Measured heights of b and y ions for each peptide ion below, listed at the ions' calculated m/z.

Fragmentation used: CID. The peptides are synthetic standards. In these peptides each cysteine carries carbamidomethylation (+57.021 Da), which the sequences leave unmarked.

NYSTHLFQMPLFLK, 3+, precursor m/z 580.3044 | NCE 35
  (260.678 2) y4++
  (278.114 7) b2
  (309.205 4) y5++
  (374.725 2) y6++
  (432.206 2) b7++
  (438.754 3) y7++
  (496.235 7) b8++
  (512.288 1) y8++
  (561.755 6) b9++
  (568.830 26) y9++
  (617.402 21) y5
  (637.360 2) y10++
  (687.884 7) y11++
  (716.336 1) b6
  (731.400 100) y12++
  (748.443 10) y6
  (796.900 1) b13++
  (812.931 8) y13++
  (863.405 1) b7
  (876.501 6) y7
  (991.463 2) b8
  (1023.570 1) y8

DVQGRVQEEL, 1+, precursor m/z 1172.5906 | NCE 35
  (556.284 5) b5
  (655.352 2) b6
  (773.415 1) y6
  (783.411 3) b7
  (830.437 3) y7
  (912.453 19) b8
  (958.495 2) y8
  (1041.496 22) b9
  (1057.564 100) y9

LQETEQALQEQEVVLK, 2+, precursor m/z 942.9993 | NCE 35
  (359.265 31) y3
  (371.193 7) b3
  (458.334 20) y4
  (472.240 6) b4
  (543.314 3) y9++
  (578.832 2) y10++
  (587.376 16) y5
  (601.283 14) b5
  (707.383 2) y12++
  (715.435 34) y6
  (729.341 92) b6
  (757.907 1) y13++
  (800.378 37) b7
  (822.428 14) y14++
  (844.477 68) y7
  (886.457 8) y15++
  (913.463 64) b8
  (972.536 100) y8
  (1041.521 34) b9
  (1085.620 95) y9
  (1156.657 73) y10
  (1170.564 23) b10
  (1284.716 55) y11
  (1298.622 12) b11
  (1413.758 25) y12
  (1427.665 14) b12
  (1514.806 24) y13
  (1526.733 43) b13
  (1625.802 36) b14
  (1643.849 19) y14
  (1738.886 15) b15

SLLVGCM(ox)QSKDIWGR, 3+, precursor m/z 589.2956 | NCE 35
  (201.123 9) b2
  (314.207 16) b3
  (387.716 16) y6++
  (413.276 13) b4
  (418.220 11) y3
  (431.233 2) y7++
  (470.297 2) b5
  (531.304 2) y4
  (560.778 3) b10++
  (568.779 3) y9++
  (618.292 11) b11++
  (646.331 3) y5
  (648.795 6) y10++
  (674.834 11) b12++
  (677.306 100) y11++
  (726.840 78) y12++
  (767.873 1) b13++
  (783.382 83) y13++
  (992.454 2) b9

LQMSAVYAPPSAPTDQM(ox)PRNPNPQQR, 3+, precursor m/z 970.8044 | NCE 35
  (630.328 3) b6
  (691.341 1) y11++
  (793.391 3) b7
  (847.905 6) y14++
  (864.428 16) b8
  (926.940 5) y16++
  (1023.992 100) y18++
  (1059.511 24) y19++
  (1141.043 35) y20++
  (1190.577 14) y21++
  (1192.062 6) b22++
  (1226.095 4) y22++
  (1269.611 5) y23++
  (1335.132 5) y24++

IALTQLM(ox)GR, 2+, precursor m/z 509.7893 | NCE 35
  (175.119 1) y1
  (185.128 27) b2
  (232.140 13) y2
  (298.213 17) b3
  (310.663 5) y5++
  (361.187 9) y6++
  (379.176 28) y3
  (399.260 17) b4
  (417.729 99) y7++
  (453.247 12) y8++
  (492.260 84) y4
  (527.319 13) b5
  (620.318 52) y5
  (640.403 12) b6
  (721.366 100) y6
  (787.438 20) b7
  (834.450 58) y7
  (844.460 2) b8
  (905.487 12) y8

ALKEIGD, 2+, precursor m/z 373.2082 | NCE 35
  (134.045 6) y1
  (185.128 26) b2
  (191.066 10) y2
  (304.150 1) y3
  (337.690 2) y6++
  (433.193 1) y4
  (442.266 2) b4
  (555.350 15) b5
  (561.288 100) y5
  (612.372 10) b6
  (674.372 3) y6